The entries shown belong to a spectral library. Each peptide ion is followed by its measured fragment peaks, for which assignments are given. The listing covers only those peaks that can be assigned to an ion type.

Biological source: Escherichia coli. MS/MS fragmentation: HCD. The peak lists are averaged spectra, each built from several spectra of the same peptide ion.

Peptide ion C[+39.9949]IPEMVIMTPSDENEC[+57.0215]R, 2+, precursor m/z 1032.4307
171.111 / 7 "TP-CO internal"
199.108 / 13 "TP internal"
227.102 / 86 "PE internal"
354.148 / 13 "b3"
358.142 / 51 "PEM internal"
457.211 / 25 "PEMV internal"
483.191 / 100 "b4"
614.229 / 71 "b5"
707.276 / 10 "y5"
713.300 / 55 "b6"
826.382 / 9 "b7"
1006.384 / 100 "y8"
1107.431 / 47 "y9"
1238.481 / 54 "y10"
1351.555 / 50 "y11"
Certainty: very strong, 99%